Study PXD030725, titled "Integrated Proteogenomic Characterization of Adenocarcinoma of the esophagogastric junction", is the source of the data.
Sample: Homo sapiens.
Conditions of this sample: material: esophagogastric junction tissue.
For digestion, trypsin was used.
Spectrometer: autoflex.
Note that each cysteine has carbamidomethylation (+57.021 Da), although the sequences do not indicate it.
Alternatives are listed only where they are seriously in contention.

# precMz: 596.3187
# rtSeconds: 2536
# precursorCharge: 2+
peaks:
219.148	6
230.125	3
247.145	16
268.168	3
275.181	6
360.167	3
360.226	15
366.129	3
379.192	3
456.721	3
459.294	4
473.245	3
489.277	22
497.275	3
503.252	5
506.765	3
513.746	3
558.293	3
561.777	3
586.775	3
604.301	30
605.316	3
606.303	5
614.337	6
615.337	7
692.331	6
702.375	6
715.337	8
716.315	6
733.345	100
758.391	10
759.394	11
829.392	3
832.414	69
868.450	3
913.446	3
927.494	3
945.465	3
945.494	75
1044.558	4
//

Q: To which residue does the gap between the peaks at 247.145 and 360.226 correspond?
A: That is a gap of 113.081, so it matches leucine or isoleucine (L/I) (residue mass 113.084).

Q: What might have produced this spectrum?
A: FVLVEN(+0.98)GGVTR (prob. 0.90)

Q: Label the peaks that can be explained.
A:
219.148	a2
247.145	b2
360.226	b3
459.294	b4
473.245	y9^2+
489.277	y5
604.301	y6
715.337	y7-H2O
716.315	y7-NH3
733.345	y7
832.414	y8
927.494	y9-H2O
945.494	y9
1044.558	y10

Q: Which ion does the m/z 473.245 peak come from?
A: At m/z 473.245 the ion is y9^2+, which denotes the last 9 residues (LVENGGVTR), charge 2+.

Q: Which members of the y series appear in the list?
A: y5, y6, y7, y8, y9 and y10.

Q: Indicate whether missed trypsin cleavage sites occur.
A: No site was missed.

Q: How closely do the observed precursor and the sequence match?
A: A theoretical m/z of 596.3220 puts the error at -5.6 ppm.